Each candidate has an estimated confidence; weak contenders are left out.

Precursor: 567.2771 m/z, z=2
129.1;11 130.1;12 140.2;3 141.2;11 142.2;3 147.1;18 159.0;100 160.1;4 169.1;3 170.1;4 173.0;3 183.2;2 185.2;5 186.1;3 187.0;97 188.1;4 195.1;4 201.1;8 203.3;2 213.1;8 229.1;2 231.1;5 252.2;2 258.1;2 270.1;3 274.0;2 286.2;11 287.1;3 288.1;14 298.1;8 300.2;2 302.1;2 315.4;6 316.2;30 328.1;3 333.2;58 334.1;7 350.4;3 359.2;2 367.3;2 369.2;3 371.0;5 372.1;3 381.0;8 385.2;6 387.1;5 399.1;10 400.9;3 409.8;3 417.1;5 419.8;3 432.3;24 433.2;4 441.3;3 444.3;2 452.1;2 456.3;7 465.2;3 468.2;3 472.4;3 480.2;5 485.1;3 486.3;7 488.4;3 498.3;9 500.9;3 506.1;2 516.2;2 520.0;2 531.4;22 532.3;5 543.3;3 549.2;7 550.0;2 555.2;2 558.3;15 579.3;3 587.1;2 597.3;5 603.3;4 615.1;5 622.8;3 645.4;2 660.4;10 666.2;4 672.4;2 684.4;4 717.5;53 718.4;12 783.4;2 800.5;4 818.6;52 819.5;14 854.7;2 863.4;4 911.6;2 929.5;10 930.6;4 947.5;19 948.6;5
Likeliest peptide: DAETGEVVWK [confident, 99%]
Modified residues: none; Elemental formula: C50H76N12O18; Calculated monoisotopic mass: 1132.5401 Da; Intensity explained: 59%; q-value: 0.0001; Neutral mass: 1132.540 Da; Order not fixed by the main ion series: D1-A2
Assignments:
129.1: y1-H2O
130.1: y1-NH3
147.1: y1
169.1: b2-H2O
187.0: b2
288.1: a3
298.1: b3-H2O
316.2: b3
333.2: y2
399.1: b4-H2O
432.3: y3
433.2: y3 13C
456.3: b5-H2O
531.4: y4
532.3: y4 13C
558.3: precursor-H2O(2+)
603.3: b6
660.4: y5
684.4: b7-H2O
717.5: y6
718.4: y6 13C
783.4: b8-H2O
800.5: y7-H2O
818.6: y7
819.5: y7 13C
929.5: y8-H2O
930.6: y8-H2O 13C
947.5: y8
948.6: y8 13C

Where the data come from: Sample origin: Methylorubrum extorquens PA1. Recorded for this sample: strain: PA1; material: bacterial cells; setting: in planta (Arabidopsis thaliana phyllosphere). The digesting enzyme was trypsin. Spectra from Orbitrap Fusion, fragmentation method HCD. Fragments were measured at unit resolution, so match them within 0.5 m/z.